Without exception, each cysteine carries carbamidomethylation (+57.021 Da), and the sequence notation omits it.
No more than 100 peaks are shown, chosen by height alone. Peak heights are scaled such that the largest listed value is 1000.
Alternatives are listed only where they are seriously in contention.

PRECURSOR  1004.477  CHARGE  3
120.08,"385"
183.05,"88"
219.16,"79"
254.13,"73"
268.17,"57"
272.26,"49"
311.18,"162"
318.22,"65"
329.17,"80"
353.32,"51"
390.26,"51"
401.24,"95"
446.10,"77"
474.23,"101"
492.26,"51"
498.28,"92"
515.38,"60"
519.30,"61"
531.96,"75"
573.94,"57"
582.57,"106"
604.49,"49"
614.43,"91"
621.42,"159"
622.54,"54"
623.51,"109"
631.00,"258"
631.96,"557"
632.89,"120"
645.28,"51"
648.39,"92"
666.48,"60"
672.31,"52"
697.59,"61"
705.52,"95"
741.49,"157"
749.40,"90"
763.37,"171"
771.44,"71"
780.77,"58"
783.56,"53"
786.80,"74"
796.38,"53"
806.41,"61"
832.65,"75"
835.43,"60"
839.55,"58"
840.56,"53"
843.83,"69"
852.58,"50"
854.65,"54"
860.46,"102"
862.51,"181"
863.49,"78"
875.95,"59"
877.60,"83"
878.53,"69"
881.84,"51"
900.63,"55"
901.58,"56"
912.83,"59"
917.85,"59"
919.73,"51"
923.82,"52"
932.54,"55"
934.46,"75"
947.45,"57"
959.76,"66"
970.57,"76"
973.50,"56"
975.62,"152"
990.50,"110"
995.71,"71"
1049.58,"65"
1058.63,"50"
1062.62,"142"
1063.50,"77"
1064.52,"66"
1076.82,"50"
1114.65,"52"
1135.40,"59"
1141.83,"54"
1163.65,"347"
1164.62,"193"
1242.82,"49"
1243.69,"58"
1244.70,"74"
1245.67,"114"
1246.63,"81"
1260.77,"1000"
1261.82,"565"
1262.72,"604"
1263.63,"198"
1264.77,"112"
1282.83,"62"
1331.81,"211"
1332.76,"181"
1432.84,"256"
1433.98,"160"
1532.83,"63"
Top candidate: EAQYEQQDGNVFAVTAPTSIVDEESGVK
Probability correct: 0.99
Mods: none
Chemical formula: C129H199N33O50
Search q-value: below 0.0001
Order not shown by the fragments: E1-Q3, D8-G9, N10-V11, A13-V14, P17-T18, S25-K28
Peak identities: 120.08 is imm F | 311.18 is b3-H2O or b5^2+ | 329.17 is b3 | 390.26 is y4 | 474.23 is b4-H2O | 492.26 is b4 | 519.30 is y5 | 531.96 is y10^2+ | 582.57 is y11^2+ or b10^2+ | 621.42 is b5 | 622.54 is b5 isotope | 631.00 is y12^2+ | 631.96 is b11^2+ | 648.39 is y6 | 666.48 is y13^2+ | 705.52 is b12^2+ | 749.40 is b6 | 763.37 is y7 | 860.46 is b7-NH3 | 862.51 is y8 | 863.49 is y8 isotope | 877.60 is b7 | 975.62 is y9 | 1049.58 is b9 | 1062.62 is y10 | 1063.50 is y10 isotope | 1163.65 is y11 or b10 | 1242.82 is y12-H2O | 1243.69 is y12-NH3 | 1244.70 is b11-H2O | 1245.67 is b11-NH3 | 1246.63 is b11-NH3 isotope | 1260.77 is y12 | 1261.82 is y12 isotope | 1262.72 is b11 | 1263.63 is b11 isotope | 1331.81 is y13 | 1332.76 is y13 isotope | 1432.84 is y14 | 1433.98 is y14 isotope

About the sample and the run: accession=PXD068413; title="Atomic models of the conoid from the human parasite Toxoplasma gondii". The sample comes from Toxoplasma gondii. Peptides were produced with trypsin as the protease. The mass spectrometer used for acquisition was Orbitrap Eclipse. The fragment scans are low resolution (about ±0.5 m/z).